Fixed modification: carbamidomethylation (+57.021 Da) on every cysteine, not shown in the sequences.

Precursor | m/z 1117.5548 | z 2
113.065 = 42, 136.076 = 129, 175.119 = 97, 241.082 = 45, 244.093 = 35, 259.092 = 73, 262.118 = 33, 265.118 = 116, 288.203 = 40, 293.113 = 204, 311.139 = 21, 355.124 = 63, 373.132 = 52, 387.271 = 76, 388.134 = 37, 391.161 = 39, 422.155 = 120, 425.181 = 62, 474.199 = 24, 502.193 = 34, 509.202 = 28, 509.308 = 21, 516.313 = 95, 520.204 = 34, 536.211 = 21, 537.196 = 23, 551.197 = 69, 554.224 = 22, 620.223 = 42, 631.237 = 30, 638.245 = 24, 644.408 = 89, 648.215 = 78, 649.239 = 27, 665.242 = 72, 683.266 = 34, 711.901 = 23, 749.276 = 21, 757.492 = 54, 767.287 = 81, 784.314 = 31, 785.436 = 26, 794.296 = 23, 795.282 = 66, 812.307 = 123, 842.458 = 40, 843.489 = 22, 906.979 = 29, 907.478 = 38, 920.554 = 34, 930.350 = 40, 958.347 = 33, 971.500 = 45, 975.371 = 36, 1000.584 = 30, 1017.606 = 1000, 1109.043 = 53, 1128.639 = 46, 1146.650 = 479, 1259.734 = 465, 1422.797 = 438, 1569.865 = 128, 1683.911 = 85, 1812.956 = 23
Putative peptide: YEEENFYLEPYLKEVIR (99%)
Modified residues: none; Monoisotopic mass: 2233.0943 Da; Precursor error: +0.3 ppm; Explained intensity: 91%; Organism: Homo sapiens; Neutral mass: 2233.095 Da
Peaks accounted for: {"136.076": "immonium Y", "175.119": "y1+", "241.082": "int(EE-H2O)", "244.093": "int(EN)", "259.092": "int(EE)", "262.118": "int(NF)", "265.118": "a2+", "288.203": "y2+", "293.113": "b2+", "311.139": "int(FY)", "355.124": "int(EEN-H2O)", "373.132": "int(EEN)", "387.271": "y3+", "388.134": "int(EEE)", "391.161": "int(ENF)", "422.155": "b3+", "425.181": "int(NFY)", "509.308": "y8++", "516.313": "y4+", "520.204": "int(EENF)", "551.197": "b4+", "554.224": "int(ENFY)", "644.408": "y5+", "648.215": "b5-NH3+", "665.242": "b5+", "711.901": "y11++", "757.492": "y6+", "784.314": "a6+", "785.436": "y12++", "794.296": "b6-H2O+", "795.282": "b6-NH3+", "812.307": "b6+", "842.458": "y13++", "906.979": "y14++", "907.478": "y14++ isotope", "920.554": "y7+", "958.347": "b7-NH3+", "971.500": "y15++", "975.371": "b7+", "1000.584": "y8-NH3+", "1017.606": "y8+", "1109.043": "precursor-NH3++", "1128.639": "y9-H2O+", "1146.650": "y9+", "1259.734": "y10+", "1422.797": "y11+", "1569.865": "y12+", "1683.911": "y13+", "1812.956": "y14+"}

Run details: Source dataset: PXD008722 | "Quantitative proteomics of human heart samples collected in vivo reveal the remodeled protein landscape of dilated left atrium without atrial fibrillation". Organism(s): Homo sapiens. Recorded for this sample: material: right atrium biopsy; clinical group: mitral valve regurgitation; fraction: 8. Cleavage enzyme: trypsin. Instrument: Q Exactive, HCD.